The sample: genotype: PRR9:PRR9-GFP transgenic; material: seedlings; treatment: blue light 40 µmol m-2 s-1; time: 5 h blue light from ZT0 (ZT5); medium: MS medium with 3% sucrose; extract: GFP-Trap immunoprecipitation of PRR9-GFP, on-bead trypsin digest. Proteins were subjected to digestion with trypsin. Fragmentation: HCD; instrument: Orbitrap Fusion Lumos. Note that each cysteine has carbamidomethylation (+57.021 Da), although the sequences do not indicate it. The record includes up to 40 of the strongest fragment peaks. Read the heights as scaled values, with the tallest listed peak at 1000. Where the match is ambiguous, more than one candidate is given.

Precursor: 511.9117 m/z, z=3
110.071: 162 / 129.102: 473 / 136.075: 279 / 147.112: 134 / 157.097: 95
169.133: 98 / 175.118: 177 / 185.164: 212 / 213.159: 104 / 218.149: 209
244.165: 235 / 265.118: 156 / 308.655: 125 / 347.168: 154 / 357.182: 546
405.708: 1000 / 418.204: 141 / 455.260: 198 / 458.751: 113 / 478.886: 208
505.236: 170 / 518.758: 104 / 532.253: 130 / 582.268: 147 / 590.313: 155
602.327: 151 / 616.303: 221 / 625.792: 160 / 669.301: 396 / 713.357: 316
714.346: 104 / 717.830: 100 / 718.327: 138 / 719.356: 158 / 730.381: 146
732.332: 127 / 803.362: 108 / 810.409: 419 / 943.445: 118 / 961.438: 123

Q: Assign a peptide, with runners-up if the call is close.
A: VPSSGYSHEGVSEAK
Match probability: 0.99

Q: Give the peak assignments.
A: 110.071 imm H; 129.102 y1-H2O; 136.075 imm Y; 147.112 y1; 169.133 a2; 218.149 y2; 478.886 y14^3+; 582.268 y11^2+; 590.313 y6; 669.301 y13^2+; 717.830 y14^2+; 718.327 y14^2+ M+1; 719.356 y7; 943.445 y9